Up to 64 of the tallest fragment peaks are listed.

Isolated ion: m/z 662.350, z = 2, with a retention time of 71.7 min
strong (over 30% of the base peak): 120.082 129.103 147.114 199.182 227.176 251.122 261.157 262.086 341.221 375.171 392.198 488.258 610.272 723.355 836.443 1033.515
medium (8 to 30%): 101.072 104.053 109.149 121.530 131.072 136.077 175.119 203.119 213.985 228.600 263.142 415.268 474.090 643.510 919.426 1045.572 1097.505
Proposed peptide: LLNM[Oxidation]ILSMMNK
Reliability: 99%
Close rivals: n/a
Modifications: oxidation on M4 | Molecular formula: C56H102N14O16S3 | Explained intensity: 58% | From protein: Small ribosomal subunit protein uS3m (VAR1, P02381) | Neutral mass: 1322.685 Da | Residues the ladder does not order: S7-M8
Fragment annotation:
- 147.114: y1
- 261.157: y2
- 392.198: y3
- 610.272: y5
- 723.355: y6
- 836.443: y7
- 1097.505: y9
- 227.176: b2
- 341.221: b3
- 488.258: b4
- 129.103: y1-H2O
- 375.171: y3-NH3
- 199.182: a2
- 262.086: internal NM[Oxidation]
- 104.053: Imm-M

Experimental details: Sampled organism(s): Saccharomyces cerevisiae. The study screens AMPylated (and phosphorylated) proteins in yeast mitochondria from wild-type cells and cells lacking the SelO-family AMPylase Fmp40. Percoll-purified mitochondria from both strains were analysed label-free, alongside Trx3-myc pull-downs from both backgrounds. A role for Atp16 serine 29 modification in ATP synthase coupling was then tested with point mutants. Recorded for this sample: material: mitochondria; genotype: wild type; method: Orbitrap Exploris 480, DDA positive mode. Peptides were produced with trypsin as the protease. Fragmentation: HCD.